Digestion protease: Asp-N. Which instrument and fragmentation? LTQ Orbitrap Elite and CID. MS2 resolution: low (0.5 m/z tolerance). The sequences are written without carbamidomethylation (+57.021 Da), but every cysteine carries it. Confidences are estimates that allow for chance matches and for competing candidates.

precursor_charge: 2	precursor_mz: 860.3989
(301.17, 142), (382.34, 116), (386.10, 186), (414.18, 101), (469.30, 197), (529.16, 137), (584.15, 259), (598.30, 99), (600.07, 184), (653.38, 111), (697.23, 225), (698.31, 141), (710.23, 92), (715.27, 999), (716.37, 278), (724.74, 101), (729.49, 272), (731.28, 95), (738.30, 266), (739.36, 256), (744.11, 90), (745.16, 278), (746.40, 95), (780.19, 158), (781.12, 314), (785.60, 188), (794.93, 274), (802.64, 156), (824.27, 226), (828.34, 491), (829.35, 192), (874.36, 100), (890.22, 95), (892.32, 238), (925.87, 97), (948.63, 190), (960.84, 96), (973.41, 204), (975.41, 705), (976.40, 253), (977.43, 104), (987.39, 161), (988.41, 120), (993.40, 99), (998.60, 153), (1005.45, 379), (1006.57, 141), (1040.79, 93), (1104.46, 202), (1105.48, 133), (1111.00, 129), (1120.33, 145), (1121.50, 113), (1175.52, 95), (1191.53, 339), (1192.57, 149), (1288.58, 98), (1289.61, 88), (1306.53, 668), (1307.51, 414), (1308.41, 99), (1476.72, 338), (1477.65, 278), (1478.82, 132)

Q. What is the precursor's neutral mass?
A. In daltons, 1718.783, from (m/z − 1.00728) × 2.

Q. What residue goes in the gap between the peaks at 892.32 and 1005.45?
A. Delta = 113.13; match: leucine or isoleucine (L/I) (residue mass 113.08).

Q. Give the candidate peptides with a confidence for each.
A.
1. DQGIDSEFIDMSHII (confidence 0.99)

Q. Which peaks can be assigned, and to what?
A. b(3) = 301.17, a(4) = 386.10, b(4) = 414.18, y(4) = 469.30, b(5) = 529.16, y(6)-18 = 697.23, y(12)(2+) = 710.23, y(6) = 715.27, y(6) iso1 = 716.37, b(7) = 745.16, y(7) = 828.34, y(7) iso1 = 829.35, b(8)-18 = 874.36, b(8) = 892.32, y(8) = 975.41, y(8) iso1 = 976.40, b(9)-18 = 987.39, b(9) = 1005.45, b(9) iso1 = 1006.57, y(9) = 1104.46, y(9) iso1 = 1105.48, b(10) = 1120.33, b(10) iso1 = 1121.50, y(10) = 1191.53, y(10) iso1 = 1192.57, y(11) = 1306.53, y(11) iso1 = 1307.51, y(13) = 1476.72, y(13) iso1 = 1477.65

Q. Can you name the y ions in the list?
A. y4, y6, y7, y8, y9, y10, y11, y12 and y13.

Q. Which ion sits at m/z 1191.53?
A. The ion observed at m/z 1191.53 is y(10). It represents the last 10 residues (SEFIDMSHII), charge 1+.